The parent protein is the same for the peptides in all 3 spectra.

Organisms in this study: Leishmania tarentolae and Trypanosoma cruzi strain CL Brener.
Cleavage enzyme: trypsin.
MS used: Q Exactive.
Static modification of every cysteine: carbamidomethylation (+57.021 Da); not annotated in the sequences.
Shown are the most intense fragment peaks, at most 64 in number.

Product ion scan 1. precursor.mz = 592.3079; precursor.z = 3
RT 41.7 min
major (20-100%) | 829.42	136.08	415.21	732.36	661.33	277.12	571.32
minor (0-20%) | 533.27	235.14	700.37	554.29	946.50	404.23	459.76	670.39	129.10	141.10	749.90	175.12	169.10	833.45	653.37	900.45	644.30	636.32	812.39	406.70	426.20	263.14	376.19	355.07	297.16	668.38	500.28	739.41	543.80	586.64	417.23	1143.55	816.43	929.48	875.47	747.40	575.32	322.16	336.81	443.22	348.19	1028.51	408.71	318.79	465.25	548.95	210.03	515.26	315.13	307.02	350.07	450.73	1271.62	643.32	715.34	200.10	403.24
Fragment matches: 829.42 (y7) | 136.08 (immonium Y) | 415.21 (y7++) | 732.36 (y6) | 661.33 (y5) | 277.12 (b2) | 533.27 (y4) | 235.14 (int. YV-CO) | 700.37 (y12++) | 946.50 (b8) | 404.23 (y3) | 141.10 (int. AP-CO) | 749.90 (y13++) | 175.12 (y1) | 169.10 (int. AP) | 900.45 (y8) | 644.30 (y5-NH3) | 636.32 (y11++) | 812.39 (y7-NH3) | 406.70 (y7-NH3++) | 426.20 (int. PAQE) | 263.14 (int. YV) | 376.19 (b3) | 297.16 (int. QAP) | 586.64 (p-NH3+++) | 1143.55 (y10) | 929.48 (b8-NH3) | 875.47 (b7) | 747.40 (b6) | 322.16 (y5-H2O++) | 443.22 (int. KDQA) | 348.19 (a3) | 1028.51 (y9) | 515.26 (y4-H2O) | 315.13 (int. DQA) | 450.73 (y8++) | 643.32 (y5-H2O) | 715.34 (y6-NH3) | 200.10 (int. QA)
Proposed peptides:
- [Acetyl]-AYVKKDQAPAQETQR, probability 99%

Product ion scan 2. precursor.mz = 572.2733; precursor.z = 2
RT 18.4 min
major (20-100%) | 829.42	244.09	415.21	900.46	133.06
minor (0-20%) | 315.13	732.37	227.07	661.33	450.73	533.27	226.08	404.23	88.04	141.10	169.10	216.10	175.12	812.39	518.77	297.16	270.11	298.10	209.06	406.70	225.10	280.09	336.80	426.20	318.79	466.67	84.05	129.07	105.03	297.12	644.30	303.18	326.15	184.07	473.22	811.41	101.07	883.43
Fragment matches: 829.42 (y7) | 244.09 (b2) | 415.21 (y7++) | 900.46 (y8) | 315.13 (b3) | 732.37 (y6) | 227.07 (b2-NH3) | 661.33 (y5) | 450.73 (y8++) | 533.27 (y4) | 226.08 (b2-H2O) | 404.23 (y3) | 88.04 (a1) | 141.10 (int. AP-CO) | 169.10 (int. AP) | 216.10 (a2) | 175.12 (y1) | 812.39 (y7-NH3) | 297.16 (int. QAP) | 298.10 (b3-NH3) | 406.70 (y7-NH3++) | 426.20 (int. PAQE) | 84.05 (immonium E-H2O) | 297.12 (b3-H2O) | 644.30 (y5-NH3) | 303.18 (y2) | 811.41 (y7-H2O) | 101.07 (immonium Q) | 883.43 (y8-NH3)
Proposed peptides:
- DQAPAQETQR, probability 99%

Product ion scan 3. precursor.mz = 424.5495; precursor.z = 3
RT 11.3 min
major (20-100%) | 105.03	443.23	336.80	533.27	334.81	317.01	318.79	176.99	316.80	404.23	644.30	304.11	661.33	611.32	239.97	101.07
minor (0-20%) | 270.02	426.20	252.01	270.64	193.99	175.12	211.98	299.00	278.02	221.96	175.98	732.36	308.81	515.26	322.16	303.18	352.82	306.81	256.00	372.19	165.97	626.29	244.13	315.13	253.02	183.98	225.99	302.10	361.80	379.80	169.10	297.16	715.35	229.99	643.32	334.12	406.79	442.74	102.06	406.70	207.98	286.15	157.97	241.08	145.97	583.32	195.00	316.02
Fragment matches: 443.23 (b4) | 533.27 (y4) | 404.23 (y3) | 644.30 (y5-NH3) | 661.33 (y5) | 611.32 (b6) | 101.07 (immonium Q) | 426.20 (b4-NH3) | 270.64 (b5++) | 175.12 (y1) | 732.36 (y6) | 515.26 (y4-H2O) | 322.16 (y5-H2O++) | 303.18 (y2) | 372.19 (b3) | 244.13 (b2) | 315.13 (int. DQA) | 297.16 (b6-H2O++) | 643.32 (y5-H2O) | 102.06 (immonium E) | 406.70 (y7-NH3++) | 286.15 (y2-NH3) | 583.32 (a6)
Proposed peptides:
- KDQAPAQETQR, probability 99%

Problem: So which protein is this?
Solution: Small ribosomal subunit protein uS10 (Tc00.1047053508475.10, Q4D6H7, Trypanosoma cruzi).

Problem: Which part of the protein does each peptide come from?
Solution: AYVKKDQAPAQETQR (2-16), KDQAPAQETQR (6-16), DQAPAQETQR (7-16).

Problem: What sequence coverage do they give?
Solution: They cover 15 of 117 residues (13%).